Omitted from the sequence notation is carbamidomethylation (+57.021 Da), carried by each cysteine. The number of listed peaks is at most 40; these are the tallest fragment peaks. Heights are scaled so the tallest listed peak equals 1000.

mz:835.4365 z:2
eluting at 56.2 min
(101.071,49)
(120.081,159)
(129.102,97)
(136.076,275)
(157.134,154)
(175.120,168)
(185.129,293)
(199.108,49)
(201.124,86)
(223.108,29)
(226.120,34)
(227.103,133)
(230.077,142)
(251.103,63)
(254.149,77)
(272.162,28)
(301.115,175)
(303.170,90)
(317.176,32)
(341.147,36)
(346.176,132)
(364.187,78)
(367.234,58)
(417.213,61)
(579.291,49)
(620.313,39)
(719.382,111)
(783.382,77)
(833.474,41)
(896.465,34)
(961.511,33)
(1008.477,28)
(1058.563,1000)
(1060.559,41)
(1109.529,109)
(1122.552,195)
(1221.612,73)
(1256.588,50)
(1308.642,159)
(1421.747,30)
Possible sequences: {"IAISYPEIYAM(+15.99)QVR": "highly likely"}
Mods: oxidation on M11
Calculated monoisotopic mass: 1668.8545 Da
Mass error: +2.3 ppm
Explained intensity: 63%
Bonds covered: 6 of 13
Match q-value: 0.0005
From protein: Pyruvate, phosphate dikinase (HMPREF9195_01616, A0AA87NSD1)
Measured neutral mass: 1668.858 Da
Order not fixed by the main ion series: I1-A2, I3-Y5, P6-E7, A10-V13
Ion assignments:
- imm Q, 101.071
- imm Y, 136.076
- a2, 157.134
- y1, 175.120
- b2, 185.129
- internal-AIS-H2O, 254.149
- internal-AIS, 272.162
- internal-ISY-H2O, 346.176
- internal-ISY, 364.187
- b4-H2O, 367.234
- y5, 620.313
- y6-CH4SO, 719.382
- y6, 783.382
- y7, 896.465
- y8-CH4SO, 961.511
- y8-NH3, 1008.477
- y9-CH4SO, 1058.563
- y9, 1122.552
- y12-CH4SO, 1421.747

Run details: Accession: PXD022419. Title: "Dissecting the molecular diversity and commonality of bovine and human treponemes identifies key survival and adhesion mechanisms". Comparative genomics of bovine digital dermatitis treponemes, human treponemes and a bovine gastrointestinal treponeme, supported by shotgun proteomics of the sequenced strains grown in routine culture. Proteomes were used to confirm expression of genes unique to bovine strains, such as the phosphate utilisation cluster and the mannuronic acid sugar pathway. The sample: material: cell pellet. The proteins underwent trypsin digestion. Analysis was carried out on Q Exactive.